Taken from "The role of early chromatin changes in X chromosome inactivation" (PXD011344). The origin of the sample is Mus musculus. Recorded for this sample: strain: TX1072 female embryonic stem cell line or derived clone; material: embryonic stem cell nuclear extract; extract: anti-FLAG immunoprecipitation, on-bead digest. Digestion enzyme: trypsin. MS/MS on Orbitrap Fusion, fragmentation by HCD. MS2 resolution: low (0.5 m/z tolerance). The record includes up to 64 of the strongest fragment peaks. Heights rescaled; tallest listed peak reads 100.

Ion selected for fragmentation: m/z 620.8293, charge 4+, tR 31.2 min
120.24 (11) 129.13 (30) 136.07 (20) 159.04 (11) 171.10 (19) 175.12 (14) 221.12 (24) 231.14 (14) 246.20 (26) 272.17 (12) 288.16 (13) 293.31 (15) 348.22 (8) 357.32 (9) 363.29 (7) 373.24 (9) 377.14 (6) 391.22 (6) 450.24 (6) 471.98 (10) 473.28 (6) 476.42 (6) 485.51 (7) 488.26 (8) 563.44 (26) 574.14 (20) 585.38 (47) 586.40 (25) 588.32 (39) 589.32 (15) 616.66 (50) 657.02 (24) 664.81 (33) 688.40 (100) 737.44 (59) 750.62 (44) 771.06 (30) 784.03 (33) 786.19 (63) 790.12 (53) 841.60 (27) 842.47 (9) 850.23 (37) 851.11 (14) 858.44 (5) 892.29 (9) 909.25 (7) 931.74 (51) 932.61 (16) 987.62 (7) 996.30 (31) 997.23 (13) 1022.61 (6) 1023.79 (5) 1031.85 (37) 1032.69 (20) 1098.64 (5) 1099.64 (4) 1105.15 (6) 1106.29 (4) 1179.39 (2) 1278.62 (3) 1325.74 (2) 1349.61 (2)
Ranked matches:
#1 LGTFAEYQASWKEQKKPLEAR (prob. 99%)
Modified residues: none; Elemental formula: C113H174N30O33; Mass error: +0.9 ppm; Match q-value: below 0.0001; Protein's organism: Mus musculus; Measured neutral mass: 2479.288 Da
Fragment matches:
- y1 +R, 175.12
- y2 +A, 246.20
- y4 +LE, 488.26
- y5 +P, 585.38
- y5(2+), 293.31
- y7 +KK, 841.60
- y8(2+) +Q, 485.51
- y9 +E, 1098.64
- y11(3+) +WK, 471.98
- y12(2+) +S, 750.62
- y13(2+) +A, 786.19
- y14(2+) +Q, 850.23
- y15(2+) +Y, 931.74
- y16(2+) +E, 996.30
- y16(3+), 664.81
- y17(2+) +A, 1031.85
- y17(3+), 688.40
- y18(2+) +F, 1105.15
- y18(3+), 737.44
- y19(3+) +T, 771.06
- y20(3+) +G, 790.12
- b2 +LG, 171.10
- b3 +T, 272.17
- y17-H2O(2+), 1022.61
- a4, 391.22
- y6(2+) or y3-H2O, 357.32
- parent-H2O(4+), 616.66
- immonium F, 120.24
- immonium Y, 136.07
- immonium W, 159.04
- y7+i, 842.47
- y9+i, 1099.64